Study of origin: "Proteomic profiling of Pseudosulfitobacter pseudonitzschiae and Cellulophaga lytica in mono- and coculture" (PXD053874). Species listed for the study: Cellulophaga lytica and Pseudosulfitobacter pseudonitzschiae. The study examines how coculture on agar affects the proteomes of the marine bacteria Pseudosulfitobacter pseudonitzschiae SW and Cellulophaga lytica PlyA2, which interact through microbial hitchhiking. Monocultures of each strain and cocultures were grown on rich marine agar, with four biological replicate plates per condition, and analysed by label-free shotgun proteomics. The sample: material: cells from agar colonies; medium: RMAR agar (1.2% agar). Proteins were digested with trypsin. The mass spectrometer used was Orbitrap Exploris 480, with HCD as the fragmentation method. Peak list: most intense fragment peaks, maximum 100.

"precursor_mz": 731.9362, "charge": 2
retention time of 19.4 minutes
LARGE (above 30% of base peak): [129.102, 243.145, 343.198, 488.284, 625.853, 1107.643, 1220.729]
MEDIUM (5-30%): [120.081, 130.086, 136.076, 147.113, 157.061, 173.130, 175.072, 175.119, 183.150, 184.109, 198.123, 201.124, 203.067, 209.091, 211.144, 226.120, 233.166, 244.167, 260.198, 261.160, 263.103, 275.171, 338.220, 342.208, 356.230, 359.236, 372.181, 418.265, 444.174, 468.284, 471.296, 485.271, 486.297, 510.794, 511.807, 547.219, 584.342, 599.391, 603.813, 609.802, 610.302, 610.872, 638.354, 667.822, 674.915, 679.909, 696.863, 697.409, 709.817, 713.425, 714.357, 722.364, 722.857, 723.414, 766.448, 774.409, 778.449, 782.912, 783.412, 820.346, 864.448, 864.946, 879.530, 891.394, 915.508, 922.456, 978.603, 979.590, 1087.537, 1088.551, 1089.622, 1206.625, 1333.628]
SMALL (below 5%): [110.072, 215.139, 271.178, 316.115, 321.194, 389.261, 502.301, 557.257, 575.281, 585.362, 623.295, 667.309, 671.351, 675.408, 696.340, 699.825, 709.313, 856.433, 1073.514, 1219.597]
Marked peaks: 147.113 [y(1)], 260.198 [y(2)], 418.265 [y(4)], 638.354 [y(6)], 766.448 [y(7)], 879.530 [y(8)], 978.603 [y(9)], 1107.643 [y(10)], 1220.729 [y(11)], 610.872 [y(11)^2], 674.915 [y(12)^2], 243.145 [b(2)], 356.230 [b(3)], 485.271 [b(4)], 584.342 [b(5)], 129.102 [y(1)-H2O], 130.086 [y(1)-NH3], 1089.622 [y(10)-H2O], 226.120 [b(2)-NH3], 338.220 [b(3)-H2O], 723.414 [prec-NH3^2], 136.076 [imm Y]
Matches:
1) NKIEVIKGYGTLK (99%)
Calculated mass: 1461.8555 Da
Precursor error: +1.6 ppm
Bonds covered: 10 of 12
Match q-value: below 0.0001
Protein: Dihydrolipoyl dehydrogenase (Celly_0193, F0RGK3)
Measured neutral mass: 1461.858 Da